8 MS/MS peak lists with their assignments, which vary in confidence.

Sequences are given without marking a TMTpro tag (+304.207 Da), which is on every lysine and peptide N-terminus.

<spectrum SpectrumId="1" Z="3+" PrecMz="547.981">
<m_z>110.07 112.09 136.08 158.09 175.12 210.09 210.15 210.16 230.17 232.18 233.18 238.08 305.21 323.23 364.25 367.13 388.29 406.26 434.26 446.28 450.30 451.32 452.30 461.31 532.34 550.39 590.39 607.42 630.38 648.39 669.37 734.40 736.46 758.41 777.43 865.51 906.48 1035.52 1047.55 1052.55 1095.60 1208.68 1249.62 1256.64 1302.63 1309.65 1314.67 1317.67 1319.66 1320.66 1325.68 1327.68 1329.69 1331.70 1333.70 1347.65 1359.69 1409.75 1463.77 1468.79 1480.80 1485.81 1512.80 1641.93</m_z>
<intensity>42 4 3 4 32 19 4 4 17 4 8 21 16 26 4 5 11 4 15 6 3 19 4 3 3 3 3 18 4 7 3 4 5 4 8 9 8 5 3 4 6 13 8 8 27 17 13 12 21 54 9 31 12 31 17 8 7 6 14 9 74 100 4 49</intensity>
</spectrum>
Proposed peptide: ETLEEERK
Confidence: fairly high
Order taken from the database: T2-L3
Annotation: 112.09 (Imm-R-17) | 305.21 (intact tag) | 406.26 (a1) | 434.26 (b1) | 451.32 (y1) | 590.39 (y2-17) | 607.42 (y2) | 630.38 (b3-18) | 648.39 (b3) | 736.46 (y3) | 777.43 (b4) | 865.51 (y4) | 906.48 (b5) | 1035.52 (b6) | 1208.68 (y7) | 1641.93 (parent)

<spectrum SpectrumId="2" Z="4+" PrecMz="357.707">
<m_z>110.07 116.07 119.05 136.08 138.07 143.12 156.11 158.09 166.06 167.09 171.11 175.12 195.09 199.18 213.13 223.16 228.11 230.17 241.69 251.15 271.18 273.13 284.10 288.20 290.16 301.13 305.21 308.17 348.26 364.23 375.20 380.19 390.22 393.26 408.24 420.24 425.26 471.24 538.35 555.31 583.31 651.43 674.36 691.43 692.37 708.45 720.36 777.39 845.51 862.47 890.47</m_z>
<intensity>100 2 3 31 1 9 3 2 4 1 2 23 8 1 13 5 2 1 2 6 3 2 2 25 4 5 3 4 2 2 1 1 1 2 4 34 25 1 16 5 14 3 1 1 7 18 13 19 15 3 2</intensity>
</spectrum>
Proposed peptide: DYHGLIHIR
Confidence: high
Order taken from the database: none
Annotation: 110.07 (Imm-H) | 136.08 (Imm-Y) | 143.12 (int GL-28) | 158.09 (y1-17) | 167.09 (int HG-28) | 171.11 (int GL) | 175.12 (y1) | 195.09 (int HG) | 213.13 (y3^2) | 223.16 (int IH-28) | 251.15 (int IH) | 271.18 (y2-17) | 273.13 (int YH-28) | 288.20 (y2) | 301.13 (int YH) | 305.21 (intact tag) | 308.17 (int HGL) | 364.23 (int LIH) | 380.19 (b4-18^2) | 408.24 (y3-17) | 420.24 (b1) | 425.26 (y3) | 471.24 (int YHGL) | 538.35 (y4) | 555.31 (a2) | 583.31 (b2) | 651.43 (y5) | 691.43 (y6-17) | 692.37 (a3) | 708.45 (y6) | 720.36 (b3) | 777.39 (b4) | 845.51 (y7) | 862.47 (a5) | 890.47 (b5)

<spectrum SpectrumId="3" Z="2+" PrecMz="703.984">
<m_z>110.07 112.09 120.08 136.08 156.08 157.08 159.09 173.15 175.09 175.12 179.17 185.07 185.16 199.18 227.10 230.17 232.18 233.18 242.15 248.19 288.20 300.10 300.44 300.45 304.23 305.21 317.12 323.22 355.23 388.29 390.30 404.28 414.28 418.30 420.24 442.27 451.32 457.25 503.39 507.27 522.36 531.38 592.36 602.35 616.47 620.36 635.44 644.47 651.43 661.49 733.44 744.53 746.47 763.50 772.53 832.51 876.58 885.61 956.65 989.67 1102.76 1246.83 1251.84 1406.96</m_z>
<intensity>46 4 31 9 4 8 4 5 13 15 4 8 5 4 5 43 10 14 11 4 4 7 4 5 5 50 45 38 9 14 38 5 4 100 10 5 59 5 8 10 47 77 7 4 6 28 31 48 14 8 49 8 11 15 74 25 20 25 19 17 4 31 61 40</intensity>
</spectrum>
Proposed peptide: LLLQIAK
Confidence: medium
Annotation: 242.15 (int LQ) | 305.21 (intact tag) | 355.23 (int LLQ) | 390.30 (a1) | 418.30 (b1) | 451.32 (y1) | 503.39 (a2) | 522.36 (y2) | 531.38 (b2) | 616.47 (a3) | 635.44 (y3) | 644.47 (b3) | 744.53 (a4) | 746.47 (y4-17) | 763.50 (y4) | 772.53 (b4) | 876.58 (y5) | 885.61 (b5) | 956.65 (b6) | 989.67 (y6) | 1406.96 (parent)

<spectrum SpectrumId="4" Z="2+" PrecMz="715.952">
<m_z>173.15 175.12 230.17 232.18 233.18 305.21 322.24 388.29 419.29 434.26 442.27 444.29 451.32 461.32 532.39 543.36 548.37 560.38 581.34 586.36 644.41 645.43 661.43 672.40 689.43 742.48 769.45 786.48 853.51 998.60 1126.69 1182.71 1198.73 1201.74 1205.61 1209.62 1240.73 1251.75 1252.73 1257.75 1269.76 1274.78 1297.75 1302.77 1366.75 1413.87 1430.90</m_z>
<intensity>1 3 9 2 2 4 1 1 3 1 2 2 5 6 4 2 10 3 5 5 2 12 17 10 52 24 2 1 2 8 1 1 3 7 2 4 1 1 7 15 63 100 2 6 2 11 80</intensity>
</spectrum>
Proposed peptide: RVEPPPK
Confidence: high
Order taken from the database: none
Annotation: 305.21 (intact tag) | 442.27 (b5^2) | 451.32 (y1) | 461.32 (b1) | 532.39 (a2) | 543.36 (b2-17) | 548.37 (y2) | 560.38 (b2) | 645.43 (y3) | 661.43 (a3) | 672.40 (b3-17) | 689.43 (b3) | 742.48 (y4) | 769.45 (b4-17) | 786.48 (b4) | 853.51 (y5-18) | 1430.90 (parent)

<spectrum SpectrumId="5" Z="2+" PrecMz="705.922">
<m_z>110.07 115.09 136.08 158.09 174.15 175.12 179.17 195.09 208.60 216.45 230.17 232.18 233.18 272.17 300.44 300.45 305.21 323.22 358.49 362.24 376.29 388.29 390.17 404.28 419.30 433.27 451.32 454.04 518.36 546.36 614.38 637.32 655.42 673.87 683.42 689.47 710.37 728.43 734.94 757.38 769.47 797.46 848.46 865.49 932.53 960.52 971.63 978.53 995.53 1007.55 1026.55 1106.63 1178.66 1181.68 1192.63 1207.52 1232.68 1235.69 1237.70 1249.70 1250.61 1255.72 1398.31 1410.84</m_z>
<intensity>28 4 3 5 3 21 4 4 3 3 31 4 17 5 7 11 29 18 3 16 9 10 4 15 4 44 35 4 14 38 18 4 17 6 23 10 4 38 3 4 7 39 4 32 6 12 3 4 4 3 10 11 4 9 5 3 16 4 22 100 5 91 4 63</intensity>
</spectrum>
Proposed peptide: GALHNYK
Confidence: high
Order taken from the database: none
Annotation: 110.07 (Imm-H) | 136.08 (Imm-Y) | 305.21 (intact tag) | 362.24 (b1) | 433.27 (b2) | 451.32 (y1) | 518.36 (a3) | 546.36 (b3) | 614.38 (y2) | 655.42 (a4) | 683.42 (b4) | 728.43 (y3) | 769.47 (a5) | 797.46 (b5) | 848.46 (y4-17) | 865.49 (y4) | 932.53 (a6) | 960.52 (b6) | 1410.84 (parent)

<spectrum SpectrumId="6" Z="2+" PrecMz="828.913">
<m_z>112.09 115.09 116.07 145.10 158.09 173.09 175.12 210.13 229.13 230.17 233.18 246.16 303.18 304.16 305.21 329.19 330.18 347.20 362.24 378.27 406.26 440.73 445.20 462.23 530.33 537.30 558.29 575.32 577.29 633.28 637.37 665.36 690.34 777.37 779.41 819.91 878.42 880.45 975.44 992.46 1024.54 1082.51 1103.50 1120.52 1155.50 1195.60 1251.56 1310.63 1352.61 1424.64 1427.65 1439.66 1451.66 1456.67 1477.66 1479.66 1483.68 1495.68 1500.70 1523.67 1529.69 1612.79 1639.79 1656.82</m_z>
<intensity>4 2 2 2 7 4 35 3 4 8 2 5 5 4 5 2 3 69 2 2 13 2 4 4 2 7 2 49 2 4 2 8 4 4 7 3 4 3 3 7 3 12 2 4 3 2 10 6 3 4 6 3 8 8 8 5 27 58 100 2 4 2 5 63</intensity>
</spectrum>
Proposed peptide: TMQNTSDLDTAR
Confidence: high
Order taken from the database: none
Annotation: 112.09 (Imm-R-17) | 145.10 (int TA-28) | 158.09 (y1-17) | 173.09 (int TA) | 175.12 (y1) | 229.13 (y2-17) | 246.16 (y2) | 305.21 (intact tag) | 329.19 (y3-18) | 330.18 (y3-17) | 347.20 (y3) | 378.27 (a1) | 406.26 (b1) | 445.20 (y4-17) | 462.23 (y4) | 537.30 (b2) | 558.29 (y5-17) | 575.32 (y5) | 637.37 (a3) | 665.36 (b3) | 690.34 (y6) | 777.37 (y7) | 779.41 (b4) | 819.91 (parent-18^2) | 878.42 (y8) | 880.45 (b5) | 975.44 (y9-17) | 992.46 (y9) | 1082.51 (b7) | 1103.50 (y10-17) | 1120.52 (y10) | 1195.60 (b8) | 1251.56 (y11) | 1310.63 (b9) | 1656.82 (parent)

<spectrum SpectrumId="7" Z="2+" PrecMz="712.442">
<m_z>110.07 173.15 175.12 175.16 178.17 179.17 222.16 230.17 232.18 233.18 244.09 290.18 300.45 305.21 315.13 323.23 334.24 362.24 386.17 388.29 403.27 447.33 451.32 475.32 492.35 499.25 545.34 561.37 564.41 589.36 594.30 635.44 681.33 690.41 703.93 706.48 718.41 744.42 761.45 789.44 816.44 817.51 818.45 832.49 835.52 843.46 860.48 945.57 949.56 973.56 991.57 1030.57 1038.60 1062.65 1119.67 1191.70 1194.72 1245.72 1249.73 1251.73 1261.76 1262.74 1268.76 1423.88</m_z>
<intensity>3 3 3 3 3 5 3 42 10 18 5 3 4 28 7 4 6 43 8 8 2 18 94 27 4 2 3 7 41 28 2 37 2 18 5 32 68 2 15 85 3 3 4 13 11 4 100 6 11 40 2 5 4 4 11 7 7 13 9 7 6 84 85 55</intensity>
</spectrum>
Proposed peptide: GLNEAAIK
Confidence: high
Order taken from the database: none
Annotation: 244.09 (int NE) | 305.21 (intact tag) | 315.13 (int NEA) | 334.24 (a1) | 362.24 (b1) | 386.17 (int NEAA) | 447.33 (a2) | 451.32 (y1) | 475.32 (b2) | 561.37 (a3) | 564.41 (y2) | 589.36 (b3) | 635.44 (y3) | 690.41 (a4) | 703.93 (parent-17^2) | 706.48 (y4) | 718.41 (b4) | 761.45 (a5) | 789.44 (b5) | 817.51 (y5-18) | 832.49 (a6) | 835.52 (y5) | 843.46 (b6-17) | 860.48 (b6) | 945.57 (a7) | 949.56 (y6) | 973.56 (b7) | 1062.65 (y7) | 1423.88 (parent)

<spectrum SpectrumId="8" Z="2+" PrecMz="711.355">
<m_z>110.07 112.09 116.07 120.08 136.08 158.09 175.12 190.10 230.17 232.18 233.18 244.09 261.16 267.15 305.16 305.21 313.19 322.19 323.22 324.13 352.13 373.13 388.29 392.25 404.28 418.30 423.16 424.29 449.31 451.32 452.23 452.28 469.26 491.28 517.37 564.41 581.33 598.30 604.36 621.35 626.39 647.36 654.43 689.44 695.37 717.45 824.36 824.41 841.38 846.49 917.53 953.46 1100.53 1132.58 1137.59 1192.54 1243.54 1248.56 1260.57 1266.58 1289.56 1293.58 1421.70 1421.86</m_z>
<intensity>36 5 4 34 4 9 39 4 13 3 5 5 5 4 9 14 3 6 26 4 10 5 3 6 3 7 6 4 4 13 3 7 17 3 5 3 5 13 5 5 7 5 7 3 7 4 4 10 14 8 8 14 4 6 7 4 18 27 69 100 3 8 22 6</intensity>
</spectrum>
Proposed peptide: FENEEFFR
Confidence: high
Order taken from the database: none
Annotation: 112.09 (Imm-R-17) | 120.08 (Imm-F) | 158.09 (y1-17) | 175.12 (y1) | 305.16 (y2-17) | 305.21 (intact tag) | 322.19 (y2) | 373.13 (int ENE) | 424.29 (a1) | 452.23 (y3-17) | 452.28 (b1) | 469.26 (y3) | 581.33 (b2) | 598.30 (y4) | 695.37 (b3) | 824.36 (y6-17) | 824.41 (b4) | 841.38 (y6) | 953.46 (b5) | 1100.53 (b6) | 1421.70 (parent)

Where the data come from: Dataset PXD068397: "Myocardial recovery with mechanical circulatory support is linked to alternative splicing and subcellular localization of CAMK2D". Sample organism: Homo sapiens. Cleaved with trypsin. Run on Q Exactive HF-X. Fragment peaks have been charge-reduced to 1+ wherever their charge could be determined.